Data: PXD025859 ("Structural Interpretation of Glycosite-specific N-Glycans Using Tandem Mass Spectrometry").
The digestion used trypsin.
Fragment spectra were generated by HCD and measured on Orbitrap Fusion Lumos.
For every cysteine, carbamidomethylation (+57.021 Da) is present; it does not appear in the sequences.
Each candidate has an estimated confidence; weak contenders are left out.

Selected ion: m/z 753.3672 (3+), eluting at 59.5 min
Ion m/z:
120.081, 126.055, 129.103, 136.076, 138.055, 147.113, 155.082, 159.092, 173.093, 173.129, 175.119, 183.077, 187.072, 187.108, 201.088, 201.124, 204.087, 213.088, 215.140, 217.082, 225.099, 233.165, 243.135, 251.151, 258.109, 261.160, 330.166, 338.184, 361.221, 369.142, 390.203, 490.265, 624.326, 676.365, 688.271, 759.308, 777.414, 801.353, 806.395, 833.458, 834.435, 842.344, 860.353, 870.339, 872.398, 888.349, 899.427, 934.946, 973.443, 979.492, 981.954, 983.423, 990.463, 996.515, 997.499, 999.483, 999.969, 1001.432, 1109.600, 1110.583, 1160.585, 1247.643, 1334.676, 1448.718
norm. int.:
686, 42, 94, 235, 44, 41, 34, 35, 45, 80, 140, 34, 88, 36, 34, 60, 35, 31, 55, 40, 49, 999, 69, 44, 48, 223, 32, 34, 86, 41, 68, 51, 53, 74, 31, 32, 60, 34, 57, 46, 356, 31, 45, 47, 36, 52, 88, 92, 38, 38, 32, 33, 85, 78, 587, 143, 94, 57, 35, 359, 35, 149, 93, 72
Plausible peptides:
- FIEAGQ(deam)YNSHLYGTSVQ(deam)SVR: 98%
Calculated monoisotopic mass: 2257.0651 Da
Error: +6.5 ppm
Intensity explained: 78%
Bond coverage: 15 of 19
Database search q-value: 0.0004
Precursor neutral mass: 2257.080 Da
Order not fixed by the main ion series: F1-I2, G5-Q6, S15-V16, S18-V19
Peak identities: y1 at 175.119, y3 at 361.221, y4 at 490.265, y6 at 676.365, y7 at 777.414, y8 at 834.435, y9 at 997.499, y10 at 1110.583, y11 at 1247.643, y11 2+ at 624.326, y12 at 1334.676, y13 at 1448.718, y14 2+ at 806.395, y16 2+ at 899.427, y17 2+ at 934.946, b2 at 261.160, b3 at 390.203, y9-H2O at 979.492, y18-H2O 2+ at 990.463, a2 at 233.165, int(EA-CO) at 173.093, int(EA-H2O) at 183.077, int(GQ(deam)) at 187.072, int(SV) at 187.108, int(EA) at 201.088, int(IE-CO) at 215.140, int(Q(deam)S) at 217.082, int(SH) at 225.099, int(IE) at 243.135, int(HL) at 251.151, int(EAG) at 258.109, int(SHL) at 338.184, Imm-F at 120.081, Imm-Y at 136.076